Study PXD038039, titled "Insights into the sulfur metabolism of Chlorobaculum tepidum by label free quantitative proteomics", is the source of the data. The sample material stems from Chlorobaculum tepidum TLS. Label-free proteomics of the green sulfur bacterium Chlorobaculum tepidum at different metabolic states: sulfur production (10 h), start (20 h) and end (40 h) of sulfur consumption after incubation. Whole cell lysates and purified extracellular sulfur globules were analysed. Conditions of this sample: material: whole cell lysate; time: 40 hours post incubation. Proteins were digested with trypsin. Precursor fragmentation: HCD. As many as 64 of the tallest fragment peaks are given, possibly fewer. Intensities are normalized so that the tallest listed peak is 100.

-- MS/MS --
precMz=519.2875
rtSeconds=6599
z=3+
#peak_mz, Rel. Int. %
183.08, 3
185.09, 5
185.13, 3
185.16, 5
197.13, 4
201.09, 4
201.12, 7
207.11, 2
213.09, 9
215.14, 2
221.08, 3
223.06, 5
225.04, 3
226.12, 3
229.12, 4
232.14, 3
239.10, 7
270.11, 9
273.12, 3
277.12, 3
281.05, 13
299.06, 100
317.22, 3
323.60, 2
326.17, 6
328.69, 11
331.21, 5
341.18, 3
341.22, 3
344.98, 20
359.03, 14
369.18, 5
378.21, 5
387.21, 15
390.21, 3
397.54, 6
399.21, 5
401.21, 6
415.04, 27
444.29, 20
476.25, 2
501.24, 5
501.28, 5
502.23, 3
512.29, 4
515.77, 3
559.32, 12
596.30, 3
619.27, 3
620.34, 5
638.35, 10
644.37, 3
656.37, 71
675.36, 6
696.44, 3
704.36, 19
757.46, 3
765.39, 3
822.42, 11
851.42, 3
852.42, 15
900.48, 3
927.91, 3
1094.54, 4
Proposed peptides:
1. LDKPSYPVPDLVGR - very high
Modifications: none
Chemical formula: C71H114N18O21
Calculated monoisotopic mass: 1554.8406 Da
Error: +0.0 ppm
Bonds covered: 8 of 13
From protein: PASTA domain-containing protein (CT1205, Q8KD50)
Residues: 115-128
Peaks accounted for: 232.14 (y2), 331.21 (y3), 444.29 (y4), 559.32 (y5), 656.37 (y6), 328.69 (y6²⁺), 229.12 (b2), 704.36 (b6), 401.21 (b7²⁺), 900.48 (b8), 201.12 (a2), 326.17 (int. PDL), 341.18 (int. DKP), 476.25 (int. KPSY)